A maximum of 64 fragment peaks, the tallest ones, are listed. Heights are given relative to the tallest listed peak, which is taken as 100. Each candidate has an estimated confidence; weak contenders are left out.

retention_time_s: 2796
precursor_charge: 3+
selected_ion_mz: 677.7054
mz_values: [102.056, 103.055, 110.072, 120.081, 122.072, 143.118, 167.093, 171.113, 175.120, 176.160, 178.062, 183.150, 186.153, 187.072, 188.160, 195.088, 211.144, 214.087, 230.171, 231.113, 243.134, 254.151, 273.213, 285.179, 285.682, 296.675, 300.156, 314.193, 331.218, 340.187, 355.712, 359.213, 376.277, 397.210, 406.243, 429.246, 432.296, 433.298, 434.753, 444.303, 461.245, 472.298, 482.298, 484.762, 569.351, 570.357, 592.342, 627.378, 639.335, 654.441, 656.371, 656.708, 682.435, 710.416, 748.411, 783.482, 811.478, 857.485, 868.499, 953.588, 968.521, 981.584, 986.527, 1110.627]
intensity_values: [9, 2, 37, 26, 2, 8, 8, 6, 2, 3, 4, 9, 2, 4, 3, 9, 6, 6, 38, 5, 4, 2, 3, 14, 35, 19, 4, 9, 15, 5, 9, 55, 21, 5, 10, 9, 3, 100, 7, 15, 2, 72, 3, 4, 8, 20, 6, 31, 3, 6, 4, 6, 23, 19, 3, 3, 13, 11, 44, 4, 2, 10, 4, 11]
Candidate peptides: {"[TMT6plex]-EIPIEGLEFM[Oxidation]GHGK[TMT6plex]": "secure"}
Mods: a TMT 6/10/11-plex tag on the N-terminus, oxidation on M10 and a TMT 6/10/11-plex tag on K14
Chemical formula: C86[13C]8H149N19[15N]2O26S
Calculated monoisotopic mass: 2030.0912 Da
Error: +1.5 ppm
Matched intensity: 86%
Labelled peaks:
433.298  y2+
472.298  b2+
359.213  b1+
868.499  b6+
230.171  cleaved tag
110.072  immonium H
285.682  y3++
627.378  y4+
120.081  immonium F
682.435  b4+
376.277  y1+
570.357  y3+
710.416  y5-CH4SO+
444.303  a2+
331.218  a1+
811.478  b5+
1110.627  b8+
857.485  y6-CH4SO+
981.584  b7+
314.193  y4++
195.088  internal-GH
429.246  y6-CH4SO++
183.150  internal-IP-CO
102.056  immonium E
167.093  internal-GH-CO
569.351  b3+
143.118  internal-GL-CO
171.113  internal-GL
654.441  a4+
211.144  internal-IP
656.708  prec-CH4SO+++ M+1
340.187  internal-PIE
397.210  internal-PIEG
953.588  a7+
243.134  internal-IE
986.527  y7-CH4SO+
300.156  internal-IEG
187.072  internal-EG
656.371  prec-CH4SO+++
639.335  internal-PIEGLE
783.482  a5+
461.245  y6++

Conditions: Sample source (organism): Mus musculus. Digestion was done with trypsin. Instrument: Q Exactive, HCD.